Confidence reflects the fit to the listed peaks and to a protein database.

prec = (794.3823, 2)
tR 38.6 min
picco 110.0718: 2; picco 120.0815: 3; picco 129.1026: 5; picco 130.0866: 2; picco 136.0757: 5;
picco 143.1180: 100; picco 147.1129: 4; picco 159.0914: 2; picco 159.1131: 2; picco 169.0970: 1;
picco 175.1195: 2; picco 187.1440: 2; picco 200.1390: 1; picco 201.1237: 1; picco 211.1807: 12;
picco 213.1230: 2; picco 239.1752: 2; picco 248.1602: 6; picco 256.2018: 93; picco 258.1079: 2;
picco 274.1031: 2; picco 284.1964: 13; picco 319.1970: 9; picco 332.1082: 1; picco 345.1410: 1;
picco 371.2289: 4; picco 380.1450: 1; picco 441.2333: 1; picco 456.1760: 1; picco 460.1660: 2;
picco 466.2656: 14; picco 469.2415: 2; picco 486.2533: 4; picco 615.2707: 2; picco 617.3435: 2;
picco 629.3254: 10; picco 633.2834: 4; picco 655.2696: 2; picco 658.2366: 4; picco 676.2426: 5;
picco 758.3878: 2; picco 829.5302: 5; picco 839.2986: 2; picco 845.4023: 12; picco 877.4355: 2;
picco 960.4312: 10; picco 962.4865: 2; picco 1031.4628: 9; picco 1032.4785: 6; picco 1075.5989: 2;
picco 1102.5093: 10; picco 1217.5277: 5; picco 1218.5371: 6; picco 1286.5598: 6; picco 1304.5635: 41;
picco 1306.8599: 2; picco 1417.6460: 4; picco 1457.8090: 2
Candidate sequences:
1. [+57.0215]-LISDAADSEYFATK: 0.75
2. none of these: 0.25
Neutral mass: 1586.750 Da
Peaks accounted for: 143.1180 (a1), 256.2018 (a2), 1304.5635 (y12), 466.2656 (y4), 284.1964 (b2), 845.4023 (y7), 629.3254 (y5), 960.4312 (y8), 1102.5093 (y10), 1031.4628 (y9), 319.1970 (y3), 248.1602 (y2), 1218.5371 (y11 isotope), 1286.5598 (y12-H2O), 1217.5277 (y11), 129.1026 (y1-H2O), 136.0757 (immonium Y), 1417.6460 (y13), 147.1129 (y1), 371.2289 (b3), 486.2533 (b4), 120.0815 (immonium F), 274.1031 (internal-SDA), 130.0866 (y1-NH3), 258.1079 (internal-DAA), 345.1410 (internal-SDAA), 332.1082 (internal-DSE), 201.1237 (internal-IS), 380.1450 (internal-SEY)

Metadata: Protein cleavage by trypsin. Spectra were acquired by HCD fragmentation; the instrument was Q Exactive HF.